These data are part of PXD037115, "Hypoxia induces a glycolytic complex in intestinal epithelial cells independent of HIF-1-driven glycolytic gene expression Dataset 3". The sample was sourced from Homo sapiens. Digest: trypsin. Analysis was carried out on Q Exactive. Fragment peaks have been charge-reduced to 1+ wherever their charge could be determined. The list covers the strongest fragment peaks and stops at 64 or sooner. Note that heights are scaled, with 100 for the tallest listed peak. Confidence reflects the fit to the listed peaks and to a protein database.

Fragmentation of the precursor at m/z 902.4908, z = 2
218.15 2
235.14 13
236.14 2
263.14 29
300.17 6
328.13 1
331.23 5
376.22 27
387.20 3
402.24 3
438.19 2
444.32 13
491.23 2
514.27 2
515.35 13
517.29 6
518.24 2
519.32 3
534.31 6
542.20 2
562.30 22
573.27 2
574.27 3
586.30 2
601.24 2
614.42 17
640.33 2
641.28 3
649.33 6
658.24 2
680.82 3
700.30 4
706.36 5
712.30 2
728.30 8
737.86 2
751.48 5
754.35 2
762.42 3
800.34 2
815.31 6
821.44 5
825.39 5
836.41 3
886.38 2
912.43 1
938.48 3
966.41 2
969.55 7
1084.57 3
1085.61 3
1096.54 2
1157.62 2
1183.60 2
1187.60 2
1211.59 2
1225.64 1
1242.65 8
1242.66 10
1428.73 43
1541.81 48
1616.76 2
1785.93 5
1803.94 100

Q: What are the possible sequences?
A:
1. YVIWSADMSHVALLAK (confidence 0.90)

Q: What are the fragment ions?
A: 218.15 y2, 331.23 y3, 444.32 y4, 515.35 y5, 614.42 y6, 751.48 y7, 969.55 y9, 1084.57 y10, 1242.65 y12, 1428.73 y13, 1541.81 y14, 263.14 b2, 376.22 b3, 562.30 b4, 649.33 b5, 680.82 b12++, 1225.64 y12-NH3, 706.36 y13-NH3++, 235.14 a2, 534.31 a4, 1803.94 precursor, 300.17 internal IW, 387.20 internal IWS, 236.14 a2 iso1

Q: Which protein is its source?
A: Coatomer subunit alpha (COPA, P53621), residues 493 to 508.

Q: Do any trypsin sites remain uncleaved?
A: The peptide contains none.

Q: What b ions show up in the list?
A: b2, b3, b4, b5 and b12.

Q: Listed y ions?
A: y2, y3, y4, y5, y6, y7, y9, y10, y12, y13 and y14.